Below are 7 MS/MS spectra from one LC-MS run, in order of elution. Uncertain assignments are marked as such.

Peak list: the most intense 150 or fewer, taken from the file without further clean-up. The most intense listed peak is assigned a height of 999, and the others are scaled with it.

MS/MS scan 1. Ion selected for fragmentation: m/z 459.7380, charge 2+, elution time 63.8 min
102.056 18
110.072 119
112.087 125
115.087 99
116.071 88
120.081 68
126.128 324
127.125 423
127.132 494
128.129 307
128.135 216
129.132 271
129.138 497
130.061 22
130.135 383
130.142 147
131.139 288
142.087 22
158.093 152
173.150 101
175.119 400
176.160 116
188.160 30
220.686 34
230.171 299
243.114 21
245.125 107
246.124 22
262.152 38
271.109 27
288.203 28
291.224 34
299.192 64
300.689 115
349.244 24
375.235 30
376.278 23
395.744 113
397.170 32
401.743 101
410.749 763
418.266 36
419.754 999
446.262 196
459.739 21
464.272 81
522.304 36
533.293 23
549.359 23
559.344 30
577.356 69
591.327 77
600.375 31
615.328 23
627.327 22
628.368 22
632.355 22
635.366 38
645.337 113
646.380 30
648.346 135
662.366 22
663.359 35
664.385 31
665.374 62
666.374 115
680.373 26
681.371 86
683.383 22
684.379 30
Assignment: no reliable match
Measured neutral mass: 917.461 Da

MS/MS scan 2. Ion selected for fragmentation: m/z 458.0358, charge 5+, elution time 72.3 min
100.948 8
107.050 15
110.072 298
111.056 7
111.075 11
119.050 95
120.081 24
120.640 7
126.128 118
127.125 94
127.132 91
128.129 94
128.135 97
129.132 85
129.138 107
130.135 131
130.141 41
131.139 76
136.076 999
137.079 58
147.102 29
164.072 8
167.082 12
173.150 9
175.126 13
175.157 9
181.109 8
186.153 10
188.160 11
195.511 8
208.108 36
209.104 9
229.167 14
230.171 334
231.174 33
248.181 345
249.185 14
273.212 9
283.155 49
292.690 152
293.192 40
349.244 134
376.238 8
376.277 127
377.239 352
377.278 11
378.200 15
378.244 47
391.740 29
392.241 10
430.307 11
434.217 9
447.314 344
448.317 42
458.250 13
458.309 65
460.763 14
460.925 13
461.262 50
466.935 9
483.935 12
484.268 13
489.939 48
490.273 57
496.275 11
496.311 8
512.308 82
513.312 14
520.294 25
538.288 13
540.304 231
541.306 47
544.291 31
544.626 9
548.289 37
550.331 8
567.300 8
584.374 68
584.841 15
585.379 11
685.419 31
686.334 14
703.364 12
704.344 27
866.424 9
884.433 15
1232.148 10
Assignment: no peptide assigned
Measured neutral mass: 2285.143 Da

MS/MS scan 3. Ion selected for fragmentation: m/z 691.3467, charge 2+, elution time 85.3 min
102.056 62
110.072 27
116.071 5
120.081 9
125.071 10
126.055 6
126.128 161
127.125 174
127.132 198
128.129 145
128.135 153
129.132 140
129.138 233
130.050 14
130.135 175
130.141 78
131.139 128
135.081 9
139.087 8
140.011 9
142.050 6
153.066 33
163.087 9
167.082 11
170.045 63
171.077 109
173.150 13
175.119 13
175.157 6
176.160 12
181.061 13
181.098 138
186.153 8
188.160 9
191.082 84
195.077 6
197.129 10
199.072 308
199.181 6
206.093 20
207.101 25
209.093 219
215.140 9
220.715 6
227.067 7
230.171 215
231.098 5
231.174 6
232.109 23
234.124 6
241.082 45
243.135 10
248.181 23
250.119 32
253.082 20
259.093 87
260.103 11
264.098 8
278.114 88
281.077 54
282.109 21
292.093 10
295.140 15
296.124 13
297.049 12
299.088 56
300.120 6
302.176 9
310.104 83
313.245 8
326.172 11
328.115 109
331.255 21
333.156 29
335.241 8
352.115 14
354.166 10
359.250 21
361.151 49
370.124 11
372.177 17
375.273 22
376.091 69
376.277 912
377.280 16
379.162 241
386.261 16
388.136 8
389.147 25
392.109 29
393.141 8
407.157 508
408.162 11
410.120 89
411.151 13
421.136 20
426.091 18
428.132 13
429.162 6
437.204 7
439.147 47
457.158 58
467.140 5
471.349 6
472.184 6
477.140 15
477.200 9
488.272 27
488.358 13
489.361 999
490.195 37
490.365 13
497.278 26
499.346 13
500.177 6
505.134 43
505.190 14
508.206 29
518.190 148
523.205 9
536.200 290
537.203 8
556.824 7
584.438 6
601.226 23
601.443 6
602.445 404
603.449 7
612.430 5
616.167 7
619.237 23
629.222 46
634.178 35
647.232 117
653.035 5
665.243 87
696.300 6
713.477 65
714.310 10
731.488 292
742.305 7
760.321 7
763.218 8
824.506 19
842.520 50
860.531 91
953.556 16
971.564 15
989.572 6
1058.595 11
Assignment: (+229.16)-S(+79.97)SS(+79.97)ELLK(+229.16)
Match confidence: doubtful, 20%
Could also be: (+229.16)-S(+79.97)S(+79.97)SELLK(+229.16) - doubtful, 15%
The doubt is over which residue is modified.
Measured neutral mass: 1380.679 Da
Fragment assignments under the best match: imm E 102.056, reporter 126.128, reporter 127.125, reporter 127.132, reporter 128.129, reporter 128.135, reporter 129.132, reporter 129.138, reporter 130.135, reporter 130.141, reporter 131.139, whole tag 230.171, whole tag M+1 231.174, y1-NH3+ 359.250, y1+ 376.277, y1+ M+1 377.280, y2-H2O+ 471.349, y2+ 489.361, y2+ M+1 490.365, y3-H2O+ 584.438, y3+ 602.445, y3+ M+1 603.449, y4-H2O+ 713.477, y4+ 731.488

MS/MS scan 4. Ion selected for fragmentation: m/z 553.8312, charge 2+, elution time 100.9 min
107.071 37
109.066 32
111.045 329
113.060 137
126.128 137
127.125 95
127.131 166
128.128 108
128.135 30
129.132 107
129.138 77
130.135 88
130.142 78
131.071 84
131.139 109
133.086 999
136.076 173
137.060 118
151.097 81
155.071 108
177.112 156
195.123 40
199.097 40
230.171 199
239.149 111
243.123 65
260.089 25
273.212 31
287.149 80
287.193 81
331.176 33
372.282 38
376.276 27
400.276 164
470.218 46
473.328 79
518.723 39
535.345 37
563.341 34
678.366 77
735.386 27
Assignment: not identified
Measured neutral mass: 1105.648 Da

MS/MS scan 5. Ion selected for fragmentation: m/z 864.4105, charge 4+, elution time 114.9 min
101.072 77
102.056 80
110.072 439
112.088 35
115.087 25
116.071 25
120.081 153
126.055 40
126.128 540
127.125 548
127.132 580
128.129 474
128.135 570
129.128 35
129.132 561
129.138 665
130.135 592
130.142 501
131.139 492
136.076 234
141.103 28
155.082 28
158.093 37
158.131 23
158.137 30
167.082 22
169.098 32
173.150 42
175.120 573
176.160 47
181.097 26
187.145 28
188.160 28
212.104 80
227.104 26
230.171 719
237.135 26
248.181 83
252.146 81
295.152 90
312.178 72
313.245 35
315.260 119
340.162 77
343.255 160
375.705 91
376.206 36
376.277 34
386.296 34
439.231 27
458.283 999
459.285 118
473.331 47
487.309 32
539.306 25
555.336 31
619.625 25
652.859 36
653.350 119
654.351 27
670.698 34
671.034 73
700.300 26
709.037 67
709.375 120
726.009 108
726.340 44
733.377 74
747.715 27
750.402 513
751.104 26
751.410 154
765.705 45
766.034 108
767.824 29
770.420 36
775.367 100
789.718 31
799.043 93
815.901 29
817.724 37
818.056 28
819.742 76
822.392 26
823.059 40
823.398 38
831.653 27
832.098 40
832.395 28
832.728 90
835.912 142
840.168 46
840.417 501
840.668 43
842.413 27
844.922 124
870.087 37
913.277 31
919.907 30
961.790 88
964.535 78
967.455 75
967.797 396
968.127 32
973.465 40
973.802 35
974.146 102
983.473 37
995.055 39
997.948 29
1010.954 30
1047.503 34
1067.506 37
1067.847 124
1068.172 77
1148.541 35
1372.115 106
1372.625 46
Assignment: unassigned
Measured neutral mass: 3453.613 Da

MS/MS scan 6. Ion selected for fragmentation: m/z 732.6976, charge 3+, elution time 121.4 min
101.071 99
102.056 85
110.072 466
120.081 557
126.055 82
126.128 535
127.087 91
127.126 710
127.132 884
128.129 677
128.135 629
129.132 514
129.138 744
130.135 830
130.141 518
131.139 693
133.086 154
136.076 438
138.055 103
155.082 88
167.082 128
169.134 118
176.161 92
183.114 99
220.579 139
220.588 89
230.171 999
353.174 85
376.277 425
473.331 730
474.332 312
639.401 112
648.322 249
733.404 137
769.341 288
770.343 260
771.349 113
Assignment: none found
Measured neutral mass: 2195.071 Da

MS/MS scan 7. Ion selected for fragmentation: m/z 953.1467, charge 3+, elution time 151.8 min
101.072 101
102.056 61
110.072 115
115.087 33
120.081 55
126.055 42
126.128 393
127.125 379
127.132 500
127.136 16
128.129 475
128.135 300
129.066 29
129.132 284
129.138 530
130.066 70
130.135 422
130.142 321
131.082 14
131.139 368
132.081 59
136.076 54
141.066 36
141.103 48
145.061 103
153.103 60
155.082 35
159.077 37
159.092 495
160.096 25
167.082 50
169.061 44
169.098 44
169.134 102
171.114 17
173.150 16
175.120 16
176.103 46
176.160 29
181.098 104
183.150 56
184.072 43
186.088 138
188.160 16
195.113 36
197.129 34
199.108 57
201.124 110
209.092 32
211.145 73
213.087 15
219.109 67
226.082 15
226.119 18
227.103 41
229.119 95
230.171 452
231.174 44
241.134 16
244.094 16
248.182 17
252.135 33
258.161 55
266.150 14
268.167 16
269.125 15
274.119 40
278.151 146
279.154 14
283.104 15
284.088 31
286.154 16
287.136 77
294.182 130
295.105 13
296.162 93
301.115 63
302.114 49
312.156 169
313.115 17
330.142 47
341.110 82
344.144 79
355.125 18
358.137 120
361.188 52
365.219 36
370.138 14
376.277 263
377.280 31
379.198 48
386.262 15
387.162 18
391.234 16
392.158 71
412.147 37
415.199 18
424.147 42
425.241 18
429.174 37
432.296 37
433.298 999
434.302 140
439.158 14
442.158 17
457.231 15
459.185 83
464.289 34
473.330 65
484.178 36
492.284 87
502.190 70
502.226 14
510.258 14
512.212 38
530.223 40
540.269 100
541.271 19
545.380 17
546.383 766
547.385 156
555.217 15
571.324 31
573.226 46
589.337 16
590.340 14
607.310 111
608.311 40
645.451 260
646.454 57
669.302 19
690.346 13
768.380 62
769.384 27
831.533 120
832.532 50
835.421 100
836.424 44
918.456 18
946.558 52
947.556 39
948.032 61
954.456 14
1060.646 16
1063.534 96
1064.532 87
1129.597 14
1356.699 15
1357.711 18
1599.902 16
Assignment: no reliable match
Measured neutral mass: 2856.418 Da

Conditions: Organism(s): Mus musculus. Sample details: method: TMT labelled, phosphopeptide enrichment, LC-MS/MS. Cleaved with trypsin. Fragmentation technique: HCD.